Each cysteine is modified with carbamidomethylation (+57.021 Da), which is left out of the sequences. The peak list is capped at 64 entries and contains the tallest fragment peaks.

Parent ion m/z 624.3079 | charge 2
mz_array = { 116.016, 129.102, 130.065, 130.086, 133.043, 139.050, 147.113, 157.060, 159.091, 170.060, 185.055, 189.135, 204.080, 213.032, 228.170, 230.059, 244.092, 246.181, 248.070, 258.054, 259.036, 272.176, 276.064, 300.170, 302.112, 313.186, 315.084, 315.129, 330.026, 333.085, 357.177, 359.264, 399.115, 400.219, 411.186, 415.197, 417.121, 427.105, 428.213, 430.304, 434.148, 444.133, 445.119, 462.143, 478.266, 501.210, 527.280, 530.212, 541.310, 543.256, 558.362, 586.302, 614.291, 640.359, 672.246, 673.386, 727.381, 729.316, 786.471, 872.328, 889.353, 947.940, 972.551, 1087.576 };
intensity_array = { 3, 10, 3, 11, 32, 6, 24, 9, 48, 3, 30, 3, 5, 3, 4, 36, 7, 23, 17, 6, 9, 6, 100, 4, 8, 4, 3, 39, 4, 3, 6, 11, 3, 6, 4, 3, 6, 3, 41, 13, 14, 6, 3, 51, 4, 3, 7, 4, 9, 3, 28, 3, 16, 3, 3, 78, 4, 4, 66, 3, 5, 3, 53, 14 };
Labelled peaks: 129.102 = y1-H2O+; 130.086 = y1-NH3+; 133.043 = a1+; 147.113 = y1+; 159.091 = imm W; 228.170 = y2-H2O+; 244.092 = internal DQ; 246.181 = y2+; 248.070 = a2+; 258.054 = b2-H2O+; 272.176 = internal WI-CO; 276.064 = b2+; 300.170 = internal WI; 302.112 = internal DW; 313.186 = internal QAI; 315.129 = internal DQA; 357.177 = internal IDQ; 359.264 = y3+; 415.197 = internal DWI; 428.213 = internal IDQA; 430.304 = y4+; 434.148 = a3+; 444.133 = b3-H2O+; 462.143 = b3+; 478.266 = y8-NH3++; 543.256 = internal WIDQ; 558.362 = y5+; 672.246 = b5-H2O+; 673.386 = y6+; 786.471 = y7+; 872.328 = b7-NH3+; 889.353 = b7+; 972.551 = y8+; 1087.576 = y9+
Peptide: CDWIDQAIVK - confident
Modifications: only the fixed ones; Calculated mass: 1246.6016 Da; Error: -0.3 ppm; Residues whose order the peaks leave open: none

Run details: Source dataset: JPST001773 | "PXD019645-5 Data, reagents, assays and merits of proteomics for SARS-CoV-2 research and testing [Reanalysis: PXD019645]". The sample was digested using trypsin. Note that the instrument was Orbitrap Fusion Lumos.